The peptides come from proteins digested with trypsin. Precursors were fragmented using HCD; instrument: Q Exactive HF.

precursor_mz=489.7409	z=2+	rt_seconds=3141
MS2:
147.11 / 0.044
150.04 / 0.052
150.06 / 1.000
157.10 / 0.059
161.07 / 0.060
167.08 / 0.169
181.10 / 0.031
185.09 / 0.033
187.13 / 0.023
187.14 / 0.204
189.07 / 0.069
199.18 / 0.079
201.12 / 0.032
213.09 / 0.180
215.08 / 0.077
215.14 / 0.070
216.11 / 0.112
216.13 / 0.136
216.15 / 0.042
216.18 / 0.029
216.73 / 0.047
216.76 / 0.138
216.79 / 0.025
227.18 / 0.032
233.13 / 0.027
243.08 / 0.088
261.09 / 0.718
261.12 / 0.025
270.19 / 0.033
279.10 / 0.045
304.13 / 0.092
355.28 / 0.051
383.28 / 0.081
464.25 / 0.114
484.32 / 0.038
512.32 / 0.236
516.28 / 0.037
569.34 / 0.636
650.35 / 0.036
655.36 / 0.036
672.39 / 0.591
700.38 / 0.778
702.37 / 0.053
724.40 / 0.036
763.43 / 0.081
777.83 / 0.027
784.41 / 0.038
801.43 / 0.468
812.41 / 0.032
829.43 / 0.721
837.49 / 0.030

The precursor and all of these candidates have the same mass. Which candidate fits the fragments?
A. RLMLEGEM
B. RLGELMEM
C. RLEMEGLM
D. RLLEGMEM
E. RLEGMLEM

D - RLLEGMEM. b and y ions matched: 5 for A, 6 for B, 3 for C, 8 for D and 5 for E.

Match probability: 99%
Labelled peaks:
150.06 → y1
700.38 → b6
829.43 → b7
261.09 → y2-H2O
569.34 → b5
672.39 → a6
801.43 → a7
512.32 → b4
383.28 → b3
199.18 → LL-CO internal
189.07 → GM internal
161.07 → GM-CO internal
355.28 → a3
279.10 → y2
484.32 → a4
270.19 → b2
227.18 → LL internal